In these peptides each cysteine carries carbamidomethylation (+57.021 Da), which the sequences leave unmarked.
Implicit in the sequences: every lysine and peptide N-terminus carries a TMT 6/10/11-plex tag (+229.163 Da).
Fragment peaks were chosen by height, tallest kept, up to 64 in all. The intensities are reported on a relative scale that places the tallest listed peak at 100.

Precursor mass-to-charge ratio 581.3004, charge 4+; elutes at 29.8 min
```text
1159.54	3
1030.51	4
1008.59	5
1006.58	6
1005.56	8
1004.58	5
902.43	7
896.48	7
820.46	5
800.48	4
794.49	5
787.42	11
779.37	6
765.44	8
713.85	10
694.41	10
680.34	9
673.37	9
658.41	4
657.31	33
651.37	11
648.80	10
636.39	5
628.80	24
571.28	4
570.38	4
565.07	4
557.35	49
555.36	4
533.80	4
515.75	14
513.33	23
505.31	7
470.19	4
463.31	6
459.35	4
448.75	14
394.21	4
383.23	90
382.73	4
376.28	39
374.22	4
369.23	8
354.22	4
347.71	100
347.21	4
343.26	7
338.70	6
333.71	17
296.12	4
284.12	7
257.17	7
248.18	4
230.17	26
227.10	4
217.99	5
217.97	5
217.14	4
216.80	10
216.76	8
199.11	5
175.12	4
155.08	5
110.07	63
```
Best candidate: VLDHAMIGPEGADNCHK (confidence 99%)
Chemical formula: C93[13C]8H162N26[15N]2O30S2; Monoisotopic mass: 2321.1662 Da; Matched intensity: 77%; Cleavages seen: 13 of 16; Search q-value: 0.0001; Source protein: Beta-catenin-like protein 1 (Ctnnbl1, Q4V8K2); Precursor neutral mass: 2321.172 Da; Order taken from the database: V1-D3, G11-A12
Ions assigned: 376.28: y1, 513.33: y2, 257.17: y2^2, 673.37: y3, 787.42: y4, 394.21: y4^2, 902.43: y5, 1030.51: y7, 515.75: y7^2, 1159.54: y8, 628.80: y9^2, 657.31: y10^2, 713.85: y11^2, 779.37: y12^2, 557.35: b3, 694.41: b4, 347.71: b4^2, 765.44: b5, 383.23: b5^2, 896.48: b6, 448.75: b6^2, 533.80: b8^2, 648.80: y10-17^2, 338.70: b4-18^2, 374.22: b5-18^2, 155.08: int GP, 199.11: int PE-28, 227.10: int PE, 284.12: int GPE, 470.19: int PEGAD, 110.07: imm(H), 230.17: whole tag

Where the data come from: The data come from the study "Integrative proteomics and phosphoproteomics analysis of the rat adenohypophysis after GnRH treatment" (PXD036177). Sample origin: Rattus norvegicus. Experimental condition: material: adenohypophysis; multiplexed conditions: negative control and GnRH (gonadorelin) treated. Protein digestion was performed with trypsin. Spectra from Q Exactive HF, fragmentation method HCD.